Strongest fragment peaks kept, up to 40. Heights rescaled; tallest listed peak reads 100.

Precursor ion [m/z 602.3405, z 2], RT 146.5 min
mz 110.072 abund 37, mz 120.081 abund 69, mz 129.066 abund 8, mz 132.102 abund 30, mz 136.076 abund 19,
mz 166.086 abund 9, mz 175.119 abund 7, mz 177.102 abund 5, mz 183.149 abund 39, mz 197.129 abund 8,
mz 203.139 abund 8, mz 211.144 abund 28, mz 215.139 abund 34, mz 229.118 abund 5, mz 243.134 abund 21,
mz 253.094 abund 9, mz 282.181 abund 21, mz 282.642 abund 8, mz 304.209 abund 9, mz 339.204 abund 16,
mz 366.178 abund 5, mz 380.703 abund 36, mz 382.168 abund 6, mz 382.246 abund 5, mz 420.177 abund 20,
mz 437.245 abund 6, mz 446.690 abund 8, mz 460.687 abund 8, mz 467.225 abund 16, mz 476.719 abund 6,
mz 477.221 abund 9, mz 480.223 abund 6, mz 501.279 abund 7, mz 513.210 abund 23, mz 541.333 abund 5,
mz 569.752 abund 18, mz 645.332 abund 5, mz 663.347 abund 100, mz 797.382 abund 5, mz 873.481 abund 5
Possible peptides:
1) HDTLPVPLAGAL (very high, 99%)
PTMs: none; Chemical formula: C55H90N14O16; Monoisotopic mass: 1202.6659 Da; Bonds covered: 7 of 11; Protein: Chordin (CHRD, Q9H2X0); Position in protein: 531-542; Organism: Homo sapiens; Precursor neutral mass: 1202.666 Da; Peptide ends: one end was not made by the enzyme; Order taken from the database: H1-D2, T3-L4, P5-V6, A9-G10
Labelled peaks: 132.102 is y1 +L, 203.139 is y2 +A, 541.333 is y6, 253.094 is b2 +HD, 467.225 is b4 +TL, 663.347 is b6 +PV, 380.703 is b7²⁺ +P, 873.481 is b8 +L, 437.245 is b8²⁺, 501.279 is b10²⁺ +AG, 645.332 is b6-H2O, 282.181 is int. PLA, 339.204 is int. PLAG, 110.072 is Imm-H

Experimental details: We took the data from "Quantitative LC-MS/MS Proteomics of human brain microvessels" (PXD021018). The sample comes from Homo sapiens. Digest: trypsin. Which instrument and fragmentation? Q Exactive HF and HCD.